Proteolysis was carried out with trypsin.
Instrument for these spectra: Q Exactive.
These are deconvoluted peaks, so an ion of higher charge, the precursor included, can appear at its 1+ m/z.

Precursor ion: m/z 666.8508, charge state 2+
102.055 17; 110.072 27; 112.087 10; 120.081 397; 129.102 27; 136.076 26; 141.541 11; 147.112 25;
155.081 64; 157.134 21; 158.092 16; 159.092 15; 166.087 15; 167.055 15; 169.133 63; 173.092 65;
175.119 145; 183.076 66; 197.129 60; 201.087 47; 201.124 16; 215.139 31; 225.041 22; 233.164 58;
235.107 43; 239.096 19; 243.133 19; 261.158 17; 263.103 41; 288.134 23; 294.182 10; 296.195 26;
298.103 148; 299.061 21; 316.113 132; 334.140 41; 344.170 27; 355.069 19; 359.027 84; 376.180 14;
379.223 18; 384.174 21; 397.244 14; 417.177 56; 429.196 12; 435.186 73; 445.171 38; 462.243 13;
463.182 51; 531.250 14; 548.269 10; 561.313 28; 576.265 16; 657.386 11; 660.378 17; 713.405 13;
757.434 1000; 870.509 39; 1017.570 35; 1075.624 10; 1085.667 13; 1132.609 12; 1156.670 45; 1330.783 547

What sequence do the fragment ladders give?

Converting the precursor at m/z 666.8508 (2+) to neutral mass gives 1331.687 Da.

Start at 19.018 (water plus a proton) and follow the y series from the C-terminus:
y1 175.119: +156.101 = R
y3 462.243: +287.124 = possibly M + R, or T + W
y4 561.313: +99.070 = V
y5 660.378: +99.065 = V
y6 757.434: +97.056 = P
y7 870.509: +113.075 = L/I
y8 1017.570: +147.061 = F
y9 1132.609: +115.039 = D
From the last y ion to the intact peptide (MH+): 200.09 = possibly A + E

b ions read from the N-terminal end; the starting point is a proton (1.007):
b2 201.087: +200.080 = possibly A + E
b3 316.113: +115.026 = D
b4 463.182: +147.069 = F
b5 576.265: +113.083 = L/I

Putting the steps together: {200.080}DFLPVV{287.124}R. This is not a full sequence. Mass does not tell L from I, so L stands for either.

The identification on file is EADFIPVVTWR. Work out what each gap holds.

200.080 = EA (calculated 200.080)
287.124 = TW (calculated 287.127)
Calculated mass 1331.687 Da; observed 1331.687 Da.

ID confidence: high
Peak assignments: 102.06 (a1) | 112.09 (imm. R-NH3) | 120.08 (imm. F) | 158.09 (y1-NH3) | 159.09 (imm. W) | 169.13 (internal PV-CO) | 173.09 (a2) | 175.12 (y1) | 183.08 (b2-H2O) | 197.13 (internal PV) | 201.09 (b2) | 201.12 (internal VT) | 233.16 (internal FI-CO) | 235.11 (internal DF-CO) | 261.16 (internal FI) | 263.10 (internal DF) | 288.13 (internal TW) | 296.20 (internal PVV) | 298.10 (b3-H2O) | 316.11 (b3) | 334.14 (internal ADF) | 344.17 (y2-NH3) | 379.22 (y6^2+) | 397.24 (internal PVVT) | 435.19 (a4) | 445.17 (b4-H2O) | 462.24 (y3) | 463.18 (b4) | 548.27 (a5) | 561.31 (y4) | 576.27 (b5) | 660.38 (y5) | 757.43 (y6) | 870.51 (y7) | 1017.57 (y8) | 1132.61 (y9)